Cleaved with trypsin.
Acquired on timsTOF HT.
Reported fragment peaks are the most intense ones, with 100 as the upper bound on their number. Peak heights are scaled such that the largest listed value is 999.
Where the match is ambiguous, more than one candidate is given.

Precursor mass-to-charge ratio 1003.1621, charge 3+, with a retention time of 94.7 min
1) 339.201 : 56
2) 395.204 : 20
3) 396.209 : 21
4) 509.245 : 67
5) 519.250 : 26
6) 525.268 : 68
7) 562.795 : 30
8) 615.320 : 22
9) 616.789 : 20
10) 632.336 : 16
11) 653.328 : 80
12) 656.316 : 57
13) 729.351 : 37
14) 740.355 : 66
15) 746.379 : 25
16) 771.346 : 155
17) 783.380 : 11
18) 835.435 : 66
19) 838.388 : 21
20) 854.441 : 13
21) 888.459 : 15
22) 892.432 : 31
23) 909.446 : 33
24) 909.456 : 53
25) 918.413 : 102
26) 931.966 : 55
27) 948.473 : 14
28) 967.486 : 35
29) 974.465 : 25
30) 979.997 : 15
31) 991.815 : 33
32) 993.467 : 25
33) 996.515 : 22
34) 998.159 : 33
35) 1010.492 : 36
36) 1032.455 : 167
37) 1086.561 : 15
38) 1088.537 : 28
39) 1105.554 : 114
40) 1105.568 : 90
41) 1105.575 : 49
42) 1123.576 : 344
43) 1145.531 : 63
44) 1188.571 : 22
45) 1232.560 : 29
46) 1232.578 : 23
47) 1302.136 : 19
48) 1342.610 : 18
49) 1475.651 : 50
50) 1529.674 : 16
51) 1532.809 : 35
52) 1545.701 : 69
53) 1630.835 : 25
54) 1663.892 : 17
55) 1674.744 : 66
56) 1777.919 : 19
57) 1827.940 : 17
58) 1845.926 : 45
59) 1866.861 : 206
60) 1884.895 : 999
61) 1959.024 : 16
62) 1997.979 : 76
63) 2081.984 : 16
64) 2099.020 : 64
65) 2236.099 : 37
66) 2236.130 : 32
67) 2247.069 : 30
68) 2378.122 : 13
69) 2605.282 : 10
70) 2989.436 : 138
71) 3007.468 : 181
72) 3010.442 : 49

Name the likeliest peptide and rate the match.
{"QYINLNYTIPLQADQSLNFDFNGYR": "99%"}

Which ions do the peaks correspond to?
1884.895: y16, 1123.576: b9, 1866.861: y16-18, 3007.468: precursor, 1032.455: y8, 771.346: y6, 918.413: y7, 1105.568: b9-18, 653.328: PLQADQ internal, 1997.979: y17, 525.268: PLQAD internal, 509.245: y4, 1674.744: y14, 2099.020: y18, 1145.531: y9, 656.316: y5, 339.201: PLQ internal, 1475.651: y12, 1845.926: b16-17, 729.351: b6-17, 1010.492: b8, 1532.809: b13, 909.446: b7, 892.432: b7-17, 519.250: b4, 746.379: b6, 1630.835: b14-17, 993.467: b8-17, 1232.578: y10, 1188.571: y20^2, 615.320: b5-17, 395.204: y3, 616.789: y10^2, 1302.136: y22^2, 1342.610: y11-18, 1529.674: y13-17, 2081.984: y18-17, 632.336: b5, 1959.024: b17-17

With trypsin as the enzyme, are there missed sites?
There are none.

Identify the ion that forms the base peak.
The peak at m/z 1884.895 is y16: the last 16 residues (PLQADQSLNFDFNGYR), charge 1+.

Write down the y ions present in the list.
y3, y4, y5, y6, y7, y8, y9, y10, y12, y14, y16, y17, y18, y20 and y22.

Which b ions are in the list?
b4, b5, b6, b7, b8, b9 and b13.